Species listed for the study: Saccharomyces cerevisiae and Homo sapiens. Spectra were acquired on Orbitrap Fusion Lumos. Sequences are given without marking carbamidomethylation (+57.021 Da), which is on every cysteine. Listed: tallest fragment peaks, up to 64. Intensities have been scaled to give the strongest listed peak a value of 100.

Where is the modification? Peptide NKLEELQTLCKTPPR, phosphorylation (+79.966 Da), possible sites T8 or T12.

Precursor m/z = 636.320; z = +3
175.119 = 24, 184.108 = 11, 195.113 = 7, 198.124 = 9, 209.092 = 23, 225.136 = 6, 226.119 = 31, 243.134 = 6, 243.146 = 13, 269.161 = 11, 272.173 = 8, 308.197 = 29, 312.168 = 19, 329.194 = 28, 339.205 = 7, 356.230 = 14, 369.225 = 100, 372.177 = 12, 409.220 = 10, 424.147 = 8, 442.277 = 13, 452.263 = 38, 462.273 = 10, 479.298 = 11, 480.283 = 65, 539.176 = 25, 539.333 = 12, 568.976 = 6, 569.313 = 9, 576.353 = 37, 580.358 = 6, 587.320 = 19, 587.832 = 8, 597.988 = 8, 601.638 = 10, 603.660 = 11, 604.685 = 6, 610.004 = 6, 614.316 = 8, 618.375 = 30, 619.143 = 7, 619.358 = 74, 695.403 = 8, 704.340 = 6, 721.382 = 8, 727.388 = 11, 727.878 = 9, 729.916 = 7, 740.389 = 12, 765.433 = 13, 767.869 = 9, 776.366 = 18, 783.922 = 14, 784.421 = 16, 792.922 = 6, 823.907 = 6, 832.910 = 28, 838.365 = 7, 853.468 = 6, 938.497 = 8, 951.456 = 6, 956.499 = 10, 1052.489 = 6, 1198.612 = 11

It sits on T12: NKLEELQTLCKT[Phospho]PPR. Fits T12, not T8: y6 at 838.365, y7 at 951.456 and b8 at 956.499.

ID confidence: 0.99
Matched peaks: y1 (175.119), int(PP) (195.113), b2-18 (225.136), b2-17 (226.119), int(LE) (243.134), b2 (243.146), y2 (272.173), b3-17 (339.205), b3 (356.230), y3 (369.225), int(LEE) (372.177), y4-98 (452.263), y5-98 (580.358), precursor-98(3+) (603.660), b5 (614.316), y6-98 (740.389), y12(2+) (776.366), y13-98(2+) (783.922), y13-98(2+) iso1 (784.421), y13-18(2+) (823.907), y13(2+) (832.910), y6 (838.365), y7-98 (853.468), b8-18 (938.497), y7 (951.456), b8 (956.499), y8 (1052.489)